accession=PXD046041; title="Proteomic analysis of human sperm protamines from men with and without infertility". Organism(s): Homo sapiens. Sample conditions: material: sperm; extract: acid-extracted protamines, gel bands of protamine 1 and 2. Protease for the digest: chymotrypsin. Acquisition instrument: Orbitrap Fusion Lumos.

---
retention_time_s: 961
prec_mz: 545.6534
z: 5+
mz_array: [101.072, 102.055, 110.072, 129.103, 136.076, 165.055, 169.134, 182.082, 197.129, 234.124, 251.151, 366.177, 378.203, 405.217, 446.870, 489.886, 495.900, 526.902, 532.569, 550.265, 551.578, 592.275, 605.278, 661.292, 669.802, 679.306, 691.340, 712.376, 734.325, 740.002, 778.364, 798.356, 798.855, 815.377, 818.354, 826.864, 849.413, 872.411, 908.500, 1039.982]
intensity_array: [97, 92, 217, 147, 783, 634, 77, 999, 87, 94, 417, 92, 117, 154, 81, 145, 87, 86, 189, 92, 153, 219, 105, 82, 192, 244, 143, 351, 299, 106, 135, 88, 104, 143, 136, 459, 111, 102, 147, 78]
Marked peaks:
y1+	182.082
y7+	872.411
b2+	251.151
b11++	605.278
b12++	669.802
b12+++	446.870
b13++	734.325
b13+++	489.886
b14++	798.356
b14+++	532.569
b15++	826.864
b15+++	551.578
b19++	1039.982
b22+++	815.377
b12-NH3++	661.292
b15-NH3++	818.354
internal EHV	366.177
internal PEHVE	592.275
internal PEHVEV	691.340
Imm-Q	101.072
Imm-E	102.055
Imm-H	110.072
Imm-Y	136.076
b14++ isotope	798.855
Proposed sequence: LHGQEQGHHGQEEQGLSPEHVEVY
Probability: 90%
Error: -0.7 ppm | Share of listed intensity explained: 67% | Bonds covered: 10 of 23 | Source protein: Protamine-2 (PRM2, P04554) | Location: 21-44 | Organism: Homo sapiens | Peptide ends: one end was not made by the enzyme